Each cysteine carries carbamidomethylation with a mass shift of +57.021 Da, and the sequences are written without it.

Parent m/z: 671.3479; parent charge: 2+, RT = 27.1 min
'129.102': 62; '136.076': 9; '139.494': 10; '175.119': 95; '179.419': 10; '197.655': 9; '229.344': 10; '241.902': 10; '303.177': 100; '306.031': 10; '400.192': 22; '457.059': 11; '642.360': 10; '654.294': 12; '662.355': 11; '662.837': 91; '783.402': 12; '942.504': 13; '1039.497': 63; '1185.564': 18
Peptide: RQDSAGPVLDGAR
Estimated probability: 0.90
Modified residues: none | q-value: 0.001 | From protein: Cingulin-like protein 1 (CGNL1, Q0VF96) | Location: 280-292 | Species: Homo sapiens | Neutral mass: 1340.681 Da | Order taken from the database: Q2-D3, S4-D10, G11-A12
Fragment assignments:
'129.102': 62 <n/a>; '136.076': 9 <n/a>; '139.494': 10 <n/a>; '175.119': 95 <y1>; '179.419': 10 <n/a>; '197.655': 9 <n/a>; '229.344': 10 <n/a>; '241.902': 10 <n/a>; '303.177': 100 <y3>; '306.031': 10 <n/a>; '400.192': 22 <b3>; '457.059': 11 <n/a>; '642.360': 10 <n/a>; '654.294': 12 <n/a>; '662.355': 11 <n/a>; '662.837': 91 <precursor-NH3²⁺>; '783.402': 12 <n/a>; '942.504': 13 <y10>; '1039.497': 63 <b10>; '1185.564': 18 <y12>

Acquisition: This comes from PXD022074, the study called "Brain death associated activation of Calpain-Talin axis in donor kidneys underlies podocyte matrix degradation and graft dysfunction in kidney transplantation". Species: Homo sapiens. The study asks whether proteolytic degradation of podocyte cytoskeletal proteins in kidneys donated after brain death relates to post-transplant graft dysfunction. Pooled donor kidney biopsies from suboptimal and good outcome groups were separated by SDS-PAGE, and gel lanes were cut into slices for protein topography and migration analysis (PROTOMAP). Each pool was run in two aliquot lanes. Experimental condition: run type: fraction series; material: kidney cortex biopsy, pooled; fraction: gel slice 06. The protease here was trypsin. Spectra were acquired on Q Exactive HF.